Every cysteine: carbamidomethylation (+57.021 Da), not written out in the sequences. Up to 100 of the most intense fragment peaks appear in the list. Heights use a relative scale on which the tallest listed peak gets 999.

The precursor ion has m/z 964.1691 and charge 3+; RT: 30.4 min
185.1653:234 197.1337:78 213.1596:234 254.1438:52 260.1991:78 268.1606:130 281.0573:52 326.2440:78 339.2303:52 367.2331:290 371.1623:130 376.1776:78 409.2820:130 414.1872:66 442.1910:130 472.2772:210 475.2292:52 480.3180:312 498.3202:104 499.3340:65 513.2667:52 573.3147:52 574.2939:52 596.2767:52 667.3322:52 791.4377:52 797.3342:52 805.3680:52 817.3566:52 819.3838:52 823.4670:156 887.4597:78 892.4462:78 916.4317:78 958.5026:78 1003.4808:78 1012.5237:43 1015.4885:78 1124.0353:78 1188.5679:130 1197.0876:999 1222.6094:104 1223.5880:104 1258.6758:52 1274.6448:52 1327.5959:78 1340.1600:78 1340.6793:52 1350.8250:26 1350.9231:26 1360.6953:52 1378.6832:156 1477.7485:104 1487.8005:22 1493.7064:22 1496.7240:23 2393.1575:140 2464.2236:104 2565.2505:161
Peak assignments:
- y2, 260.20
- y4, 472.28
- y5, 573.31
- y10, 1222.61
- y12, 1378.68
- y13, 1477.75
- y22, 2393.16
- y22(2+), 1197.09
- y23, 2464.22
- y24, 2565.25
- b2, 213.16
- b3, 326.24
- b5, 498.32
- y12-H2O, 1360.70
- y22-NH3(2+), 1188.57
- y23-H2O(2+), 1223.59
- b4-H2O, 409.28
- b5-H2O, 480.32
- a2, 185.17
- parent-NH3(3+), 958.50
- internal-PSADA, 442.19
First choice: VIITAPSADAPMFVVGVNEDKYTPDLK
Probability: 0.90
Calculated monoisotopic mass: 2889.4834 Da
Precursor mass error: +0.7 ppm
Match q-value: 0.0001
Order not fixed by the main ion series: V1-I2, P6-V14, G16-V17, N18-Y22, P24-D25, L26-K27

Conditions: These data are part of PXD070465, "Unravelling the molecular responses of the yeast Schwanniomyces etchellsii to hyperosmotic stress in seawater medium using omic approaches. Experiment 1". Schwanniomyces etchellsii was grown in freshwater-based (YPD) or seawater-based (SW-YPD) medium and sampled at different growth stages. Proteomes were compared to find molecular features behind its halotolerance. The sample: organism: Schwanniomyces etchellsii; strain: CECT 11406; material: yeast cells. Proteins were proteolysed with trypsin. Measurements were performed with TripleTOF 6600+ as the instrument.